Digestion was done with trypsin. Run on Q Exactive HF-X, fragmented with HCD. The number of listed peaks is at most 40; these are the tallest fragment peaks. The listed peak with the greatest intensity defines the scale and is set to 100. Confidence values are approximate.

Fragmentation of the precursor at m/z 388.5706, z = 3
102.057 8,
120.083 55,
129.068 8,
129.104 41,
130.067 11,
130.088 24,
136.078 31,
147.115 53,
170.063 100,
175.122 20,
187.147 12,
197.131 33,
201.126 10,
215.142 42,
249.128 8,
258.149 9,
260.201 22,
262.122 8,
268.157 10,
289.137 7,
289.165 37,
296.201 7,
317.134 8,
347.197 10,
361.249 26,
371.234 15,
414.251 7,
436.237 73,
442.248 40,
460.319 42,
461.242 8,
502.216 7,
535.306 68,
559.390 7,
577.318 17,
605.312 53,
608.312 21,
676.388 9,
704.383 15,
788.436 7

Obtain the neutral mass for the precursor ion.
M = (m/z − 1.00728) × 3 = 1162.690 Da.

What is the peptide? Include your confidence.
VRGEYVVTIK [near certain]

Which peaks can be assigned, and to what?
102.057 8 [imm. E],
120.083 55 [b2-NH3++],
129.068 8 [n/a],
129.104 41 [y1-H2O],
130.067 11 [n/a],
130.088 24 [y1-NH3],
136.078 31 [imm. Y],
147.115 53 [y1],
170.063 100 [n/a],
175.122 20 [n/a],
187.147 12 [n/a],
197.131 33 [n/a],
201.126 10 [n/a],
215.142 42 [n/a],
249.128 8 [n/a],
258.149 9 [n/a],
260.201 22 [y2],
262.122 8 [n/a],
268.157 10 [n/a],
289.137 7 [n/a],
289.165 37 [n/a],
296.201 7 [n/a],
317.134 8 [n/a],
347.197 10 [n/a],
361.249 26 [y3],
371.234 15 [n/a],
414.251 7 [a4],
436.237 73 [n/a],
442.248 40 [b4],
460.319 42 [y4],
461.242 8 [n/a],
502.216 7 [n/a],
535.306 68 [n/a],
559.390 7 [y5],
577.318 17 [a5],
605.312 53 [b5],
608.312 21 [n/a],
676.388 9 [a6],
704.383 15 [b6],
788.436 7 [n/a]

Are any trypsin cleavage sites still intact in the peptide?
1 missed, following R2.

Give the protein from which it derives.
Aspartate--tRNA ligase (aspS, A0A1D2K775, Brochothrix thermosphacta), residues 66 to 75.

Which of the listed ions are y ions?
y1, y2, y3, y4 and y5.